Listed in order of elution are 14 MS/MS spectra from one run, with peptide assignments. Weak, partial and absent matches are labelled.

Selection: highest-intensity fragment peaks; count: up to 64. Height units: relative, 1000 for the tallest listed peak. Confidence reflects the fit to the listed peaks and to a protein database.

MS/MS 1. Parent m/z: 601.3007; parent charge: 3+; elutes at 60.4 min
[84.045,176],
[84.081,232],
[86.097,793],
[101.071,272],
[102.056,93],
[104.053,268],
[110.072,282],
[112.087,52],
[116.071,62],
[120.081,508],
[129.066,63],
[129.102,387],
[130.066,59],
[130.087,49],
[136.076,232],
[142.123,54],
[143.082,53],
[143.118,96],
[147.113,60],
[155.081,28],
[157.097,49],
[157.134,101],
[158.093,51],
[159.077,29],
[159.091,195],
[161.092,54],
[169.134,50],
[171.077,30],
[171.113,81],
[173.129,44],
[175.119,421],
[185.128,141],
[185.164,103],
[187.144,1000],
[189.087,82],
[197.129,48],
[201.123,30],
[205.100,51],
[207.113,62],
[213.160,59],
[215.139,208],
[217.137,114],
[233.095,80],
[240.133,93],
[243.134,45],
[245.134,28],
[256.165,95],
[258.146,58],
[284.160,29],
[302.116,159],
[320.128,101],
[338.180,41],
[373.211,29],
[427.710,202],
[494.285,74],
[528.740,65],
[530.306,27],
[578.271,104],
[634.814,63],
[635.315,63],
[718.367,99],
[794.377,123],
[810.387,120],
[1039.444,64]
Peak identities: imm(L/I) = 86.097, imm(M) = 104.053, imm(R-NH3) = 112.087, imm(Y) = 136.076, y1-NH3 = 158.093, internal ST-CO = 161.092, internal ST-H2O = 171.077, internal LS-CO = 173.129, y1 = 175.119, internal IV-CO = 185.164, a2 = 187.144, internal ST = 189.087, b2-H2O = 197.129, internal LS = 201.123, internal TM-CO = 205.100, internal IV = 213.160, b2 = 215.139, internal MI-CO = 217.137, internal TM = 233.095, internal MI = 245.134, b3-H2O = 284.160, internal STM-H2O = 302.116, internal STM = 320.128, y7++ = 427.710, y3 = 494.285, y9++ = 528.740, y10++ = 578.271, y11++ = 634.814, y11++ 13C = 635.315, y14++ = 794.377, y9-NH3 = 1039.444
Assignment: TLSTMIVSDTSGDYRR (0.90)

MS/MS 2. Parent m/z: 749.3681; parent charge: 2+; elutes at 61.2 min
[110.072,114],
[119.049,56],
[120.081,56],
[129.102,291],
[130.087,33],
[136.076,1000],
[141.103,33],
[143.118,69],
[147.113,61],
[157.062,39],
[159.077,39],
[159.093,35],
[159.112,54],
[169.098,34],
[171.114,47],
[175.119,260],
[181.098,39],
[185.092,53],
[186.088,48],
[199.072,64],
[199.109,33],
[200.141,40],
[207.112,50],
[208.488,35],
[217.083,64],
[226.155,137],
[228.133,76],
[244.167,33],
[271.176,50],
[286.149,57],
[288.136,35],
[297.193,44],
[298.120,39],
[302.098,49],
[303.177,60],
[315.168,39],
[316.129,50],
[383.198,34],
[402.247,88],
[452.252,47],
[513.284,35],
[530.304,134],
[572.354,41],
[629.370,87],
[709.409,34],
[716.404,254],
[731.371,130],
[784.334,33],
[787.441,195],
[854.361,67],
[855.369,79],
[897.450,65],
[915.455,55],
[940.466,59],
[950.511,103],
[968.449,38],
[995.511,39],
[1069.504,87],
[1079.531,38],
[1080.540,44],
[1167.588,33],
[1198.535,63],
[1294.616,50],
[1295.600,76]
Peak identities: imm(H) = 110.072, imm(W) = 159.093, y1 = 175.119, y2-NH3 = 271.176, a2 = 288.136, b2-H2O = 298.120, b2 = 316.129, y4 = 402.247, y6 = 572.354, y7 = 709.409, y9 = 940.466, y10 = 1069.504
Assignment: EWIEC[+57.0215]AHGIGGIR (0.99)

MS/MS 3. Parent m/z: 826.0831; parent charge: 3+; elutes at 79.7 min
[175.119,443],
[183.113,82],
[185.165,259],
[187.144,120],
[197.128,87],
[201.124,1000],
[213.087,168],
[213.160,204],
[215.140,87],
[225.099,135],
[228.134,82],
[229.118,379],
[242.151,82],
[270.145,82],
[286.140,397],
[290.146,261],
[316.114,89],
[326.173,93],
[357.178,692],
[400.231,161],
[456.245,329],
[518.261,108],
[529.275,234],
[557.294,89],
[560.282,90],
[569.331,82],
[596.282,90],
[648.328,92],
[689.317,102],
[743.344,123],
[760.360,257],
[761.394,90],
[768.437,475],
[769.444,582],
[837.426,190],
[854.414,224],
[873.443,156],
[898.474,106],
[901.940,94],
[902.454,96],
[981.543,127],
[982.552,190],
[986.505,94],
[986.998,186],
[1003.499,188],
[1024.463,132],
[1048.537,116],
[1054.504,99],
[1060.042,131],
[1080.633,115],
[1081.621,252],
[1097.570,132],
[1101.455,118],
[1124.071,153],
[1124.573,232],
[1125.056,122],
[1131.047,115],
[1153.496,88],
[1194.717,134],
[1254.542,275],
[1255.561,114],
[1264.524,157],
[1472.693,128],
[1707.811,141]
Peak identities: y1 = 175.119, a2 = 185.165, b2 = 213.160, y2 = 290.146, internal EDA = 316.114, internal LPD = 326.173, y4 = 518.261, b7 = 769.444, y14++ = 854.414, y15-H2O++ = 901.940, y15-NH3++ = 902.454, b9 = 981.543, y8 = 1024.463, y9 = 1153.496, y10 = 1254.542, y14 = 1707.811
Assignment: VLKEDALPDLKTEYEVDLDDR (0.90)

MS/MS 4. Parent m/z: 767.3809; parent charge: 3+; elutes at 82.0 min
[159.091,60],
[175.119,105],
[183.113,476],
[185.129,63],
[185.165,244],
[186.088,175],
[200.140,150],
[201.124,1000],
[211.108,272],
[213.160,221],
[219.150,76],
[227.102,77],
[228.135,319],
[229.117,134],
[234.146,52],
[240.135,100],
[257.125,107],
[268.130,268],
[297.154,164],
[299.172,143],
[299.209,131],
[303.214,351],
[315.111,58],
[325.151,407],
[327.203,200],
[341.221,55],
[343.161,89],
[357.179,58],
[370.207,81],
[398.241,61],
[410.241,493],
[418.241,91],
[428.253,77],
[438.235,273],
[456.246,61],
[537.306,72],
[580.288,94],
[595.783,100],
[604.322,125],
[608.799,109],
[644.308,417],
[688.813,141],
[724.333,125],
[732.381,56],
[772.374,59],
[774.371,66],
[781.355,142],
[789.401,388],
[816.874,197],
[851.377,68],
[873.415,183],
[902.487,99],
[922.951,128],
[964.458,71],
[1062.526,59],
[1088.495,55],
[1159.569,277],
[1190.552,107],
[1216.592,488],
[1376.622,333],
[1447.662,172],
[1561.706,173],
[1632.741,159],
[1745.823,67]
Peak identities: imm(W) = 159.091, internal LA = 185.129, internal IV-CO = 185.165, internal AN = 186.088, a2 = 201.124, b2-H2O = 211.108, internal IV = 213.160, internal GGI = 228.135, b2 = 229.117, internal ANA = 257.125, b3-H2O = 268.130, internal LAN = 299.172, y2 = 303.214, internal C[+57.0215]GP = 315.111, b4-H2O = 325.151, internal VGGI = 327.203, b4 = 343.161, internal LANA = 370.207, internal VLAN = 398.241, y3 = 418.241, a5 = 428.253, b5-H2O = 438.235, b5 = 456.246, b6-H2O = 537.306, y9++ = 580.288, y4 = 604.322, y10++ = 608.799, y11++ = 688.813, y12++ = 724.333, y5 = 732.381, y6-NH3 = 772.374, y13++ = 781.355, y6 = 789.401, y14++ = 816.874, y15++ = 873.415, y7 = 902.487, y16++ = 922.951, y8 = 1062.526, y9 = 1159.569, y10 = 1216.592, y11 = 1376.622, y12 = 1447.662, y13 = 1561.706, y14 = 1632.741, y15 = 1745.823
Assignment: EVGGIVLANAC[+57.0215]GPC[+57.0215]IGQWDRK (0.99)

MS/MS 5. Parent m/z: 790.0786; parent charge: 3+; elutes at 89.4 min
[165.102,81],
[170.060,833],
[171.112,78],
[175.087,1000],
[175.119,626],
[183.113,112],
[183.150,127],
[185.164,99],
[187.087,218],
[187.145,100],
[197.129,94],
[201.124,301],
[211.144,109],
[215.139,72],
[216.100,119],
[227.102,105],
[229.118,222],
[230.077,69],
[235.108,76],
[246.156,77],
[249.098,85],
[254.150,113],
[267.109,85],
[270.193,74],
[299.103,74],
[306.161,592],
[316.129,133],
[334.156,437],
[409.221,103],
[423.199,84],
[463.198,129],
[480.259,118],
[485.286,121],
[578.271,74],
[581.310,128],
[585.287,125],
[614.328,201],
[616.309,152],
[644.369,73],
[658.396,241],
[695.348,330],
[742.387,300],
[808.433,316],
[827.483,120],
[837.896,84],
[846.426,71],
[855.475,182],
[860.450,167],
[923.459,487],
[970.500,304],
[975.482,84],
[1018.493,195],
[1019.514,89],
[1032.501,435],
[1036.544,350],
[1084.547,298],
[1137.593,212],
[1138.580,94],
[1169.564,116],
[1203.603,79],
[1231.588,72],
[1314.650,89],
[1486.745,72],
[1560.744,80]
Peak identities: y1 = 175.119, y2 = 246.156, b2 = 270.193, y3 = 409.221, y4 = 480.259, b4 = 485.286, y5 = 581.310, b5 = 614.328, b10++ = 616.309, y6 = 695.348, b6 = 742.387, y7 = 808.433, b7 = 855.475, y8 = 923.459, b8 = 970.500, y9-NH3 = 1019.514, y9 = 1036.544, b9 = 1084.547, y10 = 1137.593, b11-H2O = 1314.650
Assignment: RLSQEQIDNFTLDINTAYAR (0.99)

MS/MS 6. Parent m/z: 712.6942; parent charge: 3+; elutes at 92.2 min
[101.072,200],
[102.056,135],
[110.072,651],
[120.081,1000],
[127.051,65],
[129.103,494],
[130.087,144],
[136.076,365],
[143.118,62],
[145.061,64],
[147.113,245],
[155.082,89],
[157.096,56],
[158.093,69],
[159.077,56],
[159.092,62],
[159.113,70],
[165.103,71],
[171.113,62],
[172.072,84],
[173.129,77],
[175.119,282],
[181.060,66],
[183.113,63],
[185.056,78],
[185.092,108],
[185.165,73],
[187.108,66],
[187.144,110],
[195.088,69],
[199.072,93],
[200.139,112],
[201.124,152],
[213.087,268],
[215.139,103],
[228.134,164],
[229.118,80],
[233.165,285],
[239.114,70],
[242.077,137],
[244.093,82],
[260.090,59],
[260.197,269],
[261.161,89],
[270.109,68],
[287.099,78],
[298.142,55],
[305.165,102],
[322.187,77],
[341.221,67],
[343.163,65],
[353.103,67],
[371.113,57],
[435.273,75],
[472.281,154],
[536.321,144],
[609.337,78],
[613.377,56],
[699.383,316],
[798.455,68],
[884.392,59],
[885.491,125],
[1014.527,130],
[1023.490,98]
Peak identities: imm(Q) = 101.072, imm(E) = 102.056, imm(H) = 110.072, imm(F) = 120.081, internal GV-CO = 129.103, imm(Y) = 136.076, internal GL-CO = 143.118, internal GV = 157.096, y1-NH3 = 158.093, internal TG = 159.077, internal SV-CO = 159.113, internal GL = 171.113, internal VT-CO = 173.129, y1 = 175.119, internal VT-H2O = 183.113, internal SV = 187.108, internal TI-CO = 187.144, internal HG = 195.088, a3 = 200.139, internal VT = 201.124, internal TI = 215.139, b3 = 228.134, internal LD = 229.118, internal IF-CO = 233.165, internal TH = 239.114, internal IF = 261.161, y2-NH3 = 305.165, y2 = 322.187, b4 = 343.163, y3 = 435.273, y4 = 536.321, y5 = 699.383, y6 = 798.455, y7 = 885.491, y8 = 1014.527, b11 = 1023.490
Assignment: GGLDVTHGQTGVESVYTIFR (0.99)

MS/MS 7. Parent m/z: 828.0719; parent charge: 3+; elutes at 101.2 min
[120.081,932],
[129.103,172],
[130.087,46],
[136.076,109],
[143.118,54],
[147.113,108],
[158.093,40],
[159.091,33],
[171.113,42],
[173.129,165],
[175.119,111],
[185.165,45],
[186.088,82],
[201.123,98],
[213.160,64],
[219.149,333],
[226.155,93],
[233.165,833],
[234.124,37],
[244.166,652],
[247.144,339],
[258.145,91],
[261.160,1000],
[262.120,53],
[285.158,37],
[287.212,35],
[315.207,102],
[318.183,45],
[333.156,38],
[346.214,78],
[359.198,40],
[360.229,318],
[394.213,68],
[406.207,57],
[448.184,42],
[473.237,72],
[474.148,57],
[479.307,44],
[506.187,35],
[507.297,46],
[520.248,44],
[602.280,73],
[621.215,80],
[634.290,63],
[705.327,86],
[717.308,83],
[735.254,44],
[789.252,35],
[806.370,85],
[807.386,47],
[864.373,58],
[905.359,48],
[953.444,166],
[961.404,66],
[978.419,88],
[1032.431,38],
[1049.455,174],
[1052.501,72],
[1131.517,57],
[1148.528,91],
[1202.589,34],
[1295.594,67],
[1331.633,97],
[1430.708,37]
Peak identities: imm(F) = 120.081, imm(Y) = 136.076, y1-NH3 = 158.093, a2 = 173.129, y1 = 175.119, b2 = 201.123, b3 = 258.145, internal VVF = 346.214, y4 = 406.207, y5 = 520.248, y6 = 634.290, y7 = 705.327, y8 = 806.370, y9 = 953.444, b11 = 1202.589, b12 = 1331.633, b13 = 1430.708
Assignment: SLGISPFHEYAEVVFTANNSGSR (0.99)

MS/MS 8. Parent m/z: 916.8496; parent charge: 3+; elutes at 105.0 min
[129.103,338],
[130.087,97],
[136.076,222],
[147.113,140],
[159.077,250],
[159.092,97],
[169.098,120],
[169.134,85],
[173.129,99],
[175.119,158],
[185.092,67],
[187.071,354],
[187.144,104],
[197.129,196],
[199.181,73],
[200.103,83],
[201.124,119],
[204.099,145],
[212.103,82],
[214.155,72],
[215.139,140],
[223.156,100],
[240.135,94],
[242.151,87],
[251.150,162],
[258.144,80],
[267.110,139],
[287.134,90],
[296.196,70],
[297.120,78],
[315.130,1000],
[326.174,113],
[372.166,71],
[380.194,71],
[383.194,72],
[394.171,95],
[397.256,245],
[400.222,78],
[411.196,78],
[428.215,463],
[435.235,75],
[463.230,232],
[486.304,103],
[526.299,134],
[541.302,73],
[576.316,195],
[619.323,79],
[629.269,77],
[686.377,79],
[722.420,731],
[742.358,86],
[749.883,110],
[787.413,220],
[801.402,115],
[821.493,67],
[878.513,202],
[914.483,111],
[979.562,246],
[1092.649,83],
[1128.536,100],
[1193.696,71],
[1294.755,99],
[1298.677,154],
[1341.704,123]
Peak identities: y1-H2O = 129.103, y1-NH3 = 130.087, y1 = 147.113, a2 = 159.077, internal VP-CO = 169.134, internal TV-CO = 173.129, b2 = 187.071, internal IT-CO = 187.144, internal VP = 197.129, internal AQ = 200.103, internal TV = 201.124, internal QL-CO = 214.155, internal IT = 215.139, internal HI-CO = 223.156, internal EK-H2O = 240.135, internal QL = 242.151, internal HI = 251.150, internal EK = 258.144, internal EH = 267.110, a3 = 287.134, internal VPV = 296.196, b3-H2O = 297.120, b3 = 315.130, internal PVE = 326.174, internal EHI = 380.194, y3 = 397.256, a4 = 400.222, b4 = 428.215, internal PVEH = 463.230, y4 = 526.299, b5 = 541.302, internal PVEHI = 576.316, y6 = 722.420, y7 = 821.493, y8 = 878.513, y9 = 979.562, y10 = 1092.649, y11 = 1193.696, y12 = 1294.755, b12 = 1341.704
Assignment: DAQLITVDEKLDITTLTGVPVEHIK (0.99)
Probable second peptide in the scan: AYHEQLSVAEITNAC[+57.0215]FEPANQMVK (3+), giving b3 = 372.166, y5 = 619.323, b5 = 629.269, b6 = 742.358, y7 = 787.413, b10 = 1128.536

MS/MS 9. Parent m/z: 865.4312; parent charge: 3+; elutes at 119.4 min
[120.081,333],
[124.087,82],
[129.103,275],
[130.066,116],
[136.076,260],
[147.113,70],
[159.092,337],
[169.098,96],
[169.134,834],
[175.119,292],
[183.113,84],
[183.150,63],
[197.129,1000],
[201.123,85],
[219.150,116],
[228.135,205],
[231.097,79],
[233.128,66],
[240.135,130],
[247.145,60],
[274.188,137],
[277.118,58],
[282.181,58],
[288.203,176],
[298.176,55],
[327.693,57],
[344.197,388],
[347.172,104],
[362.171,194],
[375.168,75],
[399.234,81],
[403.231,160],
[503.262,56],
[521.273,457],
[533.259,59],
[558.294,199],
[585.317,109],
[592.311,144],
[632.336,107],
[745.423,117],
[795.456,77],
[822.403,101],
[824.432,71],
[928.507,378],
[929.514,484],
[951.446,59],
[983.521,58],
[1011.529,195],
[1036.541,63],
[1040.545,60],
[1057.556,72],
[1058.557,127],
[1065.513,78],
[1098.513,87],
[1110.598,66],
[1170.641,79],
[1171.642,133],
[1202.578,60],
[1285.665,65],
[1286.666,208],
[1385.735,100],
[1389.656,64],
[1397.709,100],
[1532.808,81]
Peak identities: imm(F) = 120.081, y1-H2O = 129.103, imm(Y) = 136.076, y1 = 147.113, imm(W) = 159.092, internal PLS = 298.176, internal PGGY = 375.168, b3 = 399.234, y5 = 521.273, b4 = 585.317, y6 = 592.311, b6 = 795.456, y8 = 822.403, y9 = 951.446, b8 = 1011.529, y10 = 1098.513, b9 = 1110.598, b12 = 1397.709
Assignment: RLEWPLSEVTEGVFETEAPGGYK (0.99)

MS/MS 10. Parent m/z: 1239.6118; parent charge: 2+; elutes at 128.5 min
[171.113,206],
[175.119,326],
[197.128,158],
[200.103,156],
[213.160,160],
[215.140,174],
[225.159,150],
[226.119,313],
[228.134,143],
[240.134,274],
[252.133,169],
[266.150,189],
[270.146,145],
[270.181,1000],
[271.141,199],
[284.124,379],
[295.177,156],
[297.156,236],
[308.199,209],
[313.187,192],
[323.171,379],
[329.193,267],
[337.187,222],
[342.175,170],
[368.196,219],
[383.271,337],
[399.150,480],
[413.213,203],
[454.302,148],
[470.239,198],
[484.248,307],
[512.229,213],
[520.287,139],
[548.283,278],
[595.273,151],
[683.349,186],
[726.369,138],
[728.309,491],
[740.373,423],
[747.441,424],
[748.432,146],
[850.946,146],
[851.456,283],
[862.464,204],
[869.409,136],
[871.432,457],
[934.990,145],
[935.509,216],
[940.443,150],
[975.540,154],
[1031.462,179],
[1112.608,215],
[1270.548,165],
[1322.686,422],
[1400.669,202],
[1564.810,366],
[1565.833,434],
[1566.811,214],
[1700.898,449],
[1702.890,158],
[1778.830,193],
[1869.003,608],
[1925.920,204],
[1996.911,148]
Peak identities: b2 = 171.113, b3 = 270.181, b4 = 383.271, y7 = 871.432, y8 = 1031.462, y10-NH3 = 1270.548, y11 = 1400.669, y14 = 1778.830, y15 = 1925.920, y16 = 1996.911
Assignment: GLVLVAFSQYLQQC[+57.0215]PFEDHVK (0.90)

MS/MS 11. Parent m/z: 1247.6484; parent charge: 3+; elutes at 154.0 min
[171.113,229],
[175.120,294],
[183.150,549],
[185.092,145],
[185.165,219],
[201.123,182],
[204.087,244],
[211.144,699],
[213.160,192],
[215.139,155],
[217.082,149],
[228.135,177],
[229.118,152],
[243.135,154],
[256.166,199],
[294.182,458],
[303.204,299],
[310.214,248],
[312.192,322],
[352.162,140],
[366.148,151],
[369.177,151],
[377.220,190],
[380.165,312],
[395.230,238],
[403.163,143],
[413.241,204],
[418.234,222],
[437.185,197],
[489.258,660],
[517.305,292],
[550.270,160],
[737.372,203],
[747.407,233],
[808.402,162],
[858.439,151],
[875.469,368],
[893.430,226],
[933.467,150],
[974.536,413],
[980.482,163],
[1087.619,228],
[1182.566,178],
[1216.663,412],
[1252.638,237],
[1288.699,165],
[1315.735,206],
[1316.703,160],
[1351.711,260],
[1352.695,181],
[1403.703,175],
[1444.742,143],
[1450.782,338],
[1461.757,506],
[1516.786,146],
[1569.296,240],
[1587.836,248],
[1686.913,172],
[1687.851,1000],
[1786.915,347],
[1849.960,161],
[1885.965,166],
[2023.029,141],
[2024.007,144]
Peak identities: a2 = 185.165, b2 = 213.160, b3 = 310.214, y8 = 933.467, y11 = 1288.699, y12 = 1403.703, b14-H2O = 1461.757, y13 = 1516.786, y14 = 1587.836, y15 = 1686.913
Assignment: VLPLTTPLVDGEDESSSGASVVAIDNKIEQAMDLVK (0.60)

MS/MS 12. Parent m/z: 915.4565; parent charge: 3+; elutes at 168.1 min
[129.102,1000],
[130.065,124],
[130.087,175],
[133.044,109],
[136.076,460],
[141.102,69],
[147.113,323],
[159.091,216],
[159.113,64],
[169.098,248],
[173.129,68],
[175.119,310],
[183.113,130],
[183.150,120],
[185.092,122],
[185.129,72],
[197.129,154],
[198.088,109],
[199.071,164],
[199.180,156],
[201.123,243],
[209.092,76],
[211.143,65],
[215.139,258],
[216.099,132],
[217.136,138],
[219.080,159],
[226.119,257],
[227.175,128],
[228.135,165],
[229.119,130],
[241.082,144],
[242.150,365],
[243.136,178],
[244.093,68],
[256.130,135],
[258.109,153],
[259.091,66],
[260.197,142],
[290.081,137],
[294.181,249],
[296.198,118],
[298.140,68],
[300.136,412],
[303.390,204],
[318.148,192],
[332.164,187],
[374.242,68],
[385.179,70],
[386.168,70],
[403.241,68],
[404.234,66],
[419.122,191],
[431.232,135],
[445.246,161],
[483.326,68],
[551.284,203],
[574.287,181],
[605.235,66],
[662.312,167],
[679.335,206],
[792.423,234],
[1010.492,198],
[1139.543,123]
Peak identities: y1-H2O = 129.102, y1-NH3 = 130.087, imm(C(cam)) = 133.044, y1 = 147.113, a2 = 159.113, b2-H2O = 169.098, internal SPA = 256.130, y2 = 294.181, b3-H2O = 300.136, b3 = 318.148, internal SMI = 332.164, internal QEQ = 386.168, internal C[+57.0215]EE = 419.122, b4 = 431.232, internal SMIL = 445.246, y4 = 551.284, internal PAFC[+57.0215]E = 605.235, y5-NH3 = 662.312, y5 = 679.335, y6 = 792.423, y8 = 1010.492, y9 = 1139.543
Assignment: VSMILQSPAFC[+57.0215]EELESMIQEQFK (0.90)

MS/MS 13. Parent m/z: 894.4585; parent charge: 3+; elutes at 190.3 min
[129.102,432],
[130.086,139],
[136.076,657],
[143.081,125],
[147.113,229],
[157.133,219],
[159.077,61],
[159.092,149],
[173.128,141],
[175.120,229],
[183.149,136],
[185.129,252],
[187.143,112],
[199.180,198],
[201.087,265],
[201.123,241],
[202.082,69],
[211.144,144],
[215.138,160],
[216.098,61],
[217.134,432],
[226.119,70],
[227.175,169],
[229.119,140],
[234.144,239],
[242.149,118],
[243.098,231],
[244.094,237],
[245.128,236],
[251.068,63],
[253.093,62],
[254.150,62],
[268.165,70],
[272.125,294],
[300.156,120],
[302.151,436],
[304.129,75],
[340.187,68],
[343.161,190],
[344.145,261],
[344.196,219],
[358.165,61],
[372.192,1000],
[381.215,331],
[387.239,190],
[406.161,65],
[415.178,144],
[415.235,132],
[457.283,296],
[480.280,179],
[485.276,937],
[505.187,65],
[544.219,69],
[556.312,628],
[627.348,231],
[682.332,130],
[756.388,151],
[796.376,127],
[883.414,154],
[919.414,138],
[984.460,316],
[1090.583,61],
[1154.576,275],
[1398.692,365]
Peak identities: y1-H2O = 129.102, y1-NH3 = 130.086, internal AA = 143.081, y1 = 147.113, internal LA-CO = 157.133, internal IP-CO = 183.149, internal LA = 185.129, internal IT-CO = 187.143, internal LL-CO = 199.180, internal AE = 201.087, internal ID-CO = 201.123, internal SN = 202.082, internal IP = 211.144, internal IT = 215.138, internal PF-CO = 217.134, internal LL = 227.175, internal ID = 229.119, y2 = 234.144, internal PF = 245.128, internal AAE = 272.125, internal AID = 300.156, internal PFG = 302.151, internal AAEA = 343.161, internal IDD = 344.145, a3 = 344.196, b3 = 372.192, y3 = 381.215, internal AIDD = 415.178, internal IPFG = 415.235, a4 = 457.283, y4 = 480.280, b4 = 485.276, b5 = 556.312, b6 = 627.348, y6 = 682.332, b7 = 756.388, y7 = 796.376, y8 = 883.414, y9 = 984.460, y11 = 1154.576, y13 = 1398.692
Assignment: [-17.0265]-QFLLAAEAIDDIPFGITSNSDVFSK (0.99)

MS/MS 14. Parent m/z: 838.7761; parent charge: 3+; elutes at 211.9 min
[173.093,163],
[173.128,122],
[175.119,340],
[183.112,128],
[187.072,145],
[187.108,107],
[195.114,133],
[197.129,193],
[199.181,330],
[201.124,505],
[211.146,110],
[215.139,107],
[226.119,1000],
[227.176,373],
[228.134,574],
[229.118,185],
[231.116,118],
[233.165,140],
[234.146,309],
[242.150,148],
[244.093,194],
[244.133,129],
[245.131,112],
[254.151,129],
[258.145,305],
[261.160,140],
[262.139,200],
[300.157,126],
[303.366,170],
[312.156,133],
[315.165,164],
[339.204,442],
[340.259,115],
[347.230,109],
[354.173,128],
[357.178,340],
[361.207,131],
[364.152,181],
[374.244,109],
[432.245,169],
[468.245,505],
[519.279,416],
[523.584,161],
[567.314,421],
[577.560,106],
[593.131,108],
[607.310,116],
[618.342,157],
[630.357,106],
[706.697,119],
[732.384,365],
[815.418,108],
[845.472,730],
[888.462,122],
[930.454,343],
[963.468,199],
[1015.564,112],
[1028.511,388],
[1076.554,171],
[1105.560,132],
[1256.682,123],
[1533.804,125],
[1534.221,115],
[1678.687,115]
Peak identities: y2-H2O = 244.133, b3 = 254.151, y2 = 262.139, y3 = 361.207, y4 = 432.245, y5 = 519.279, b6-NH3 = 607.310, y6 = 618.342, y7 = 732.384, y8 = 845.472, y10 = 1015.564
Assignment: GVPQIEVTFDIDANGILNVSAVDK (0.90)

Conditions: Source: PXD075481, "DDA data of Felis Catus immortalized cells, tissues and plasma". Source species: Felis catus. The sample: material: brain tissue; health: healthy. The proteins were cleaved with trypsin. Precursors were fragmented using HCD; instrument: Q Exactive HF.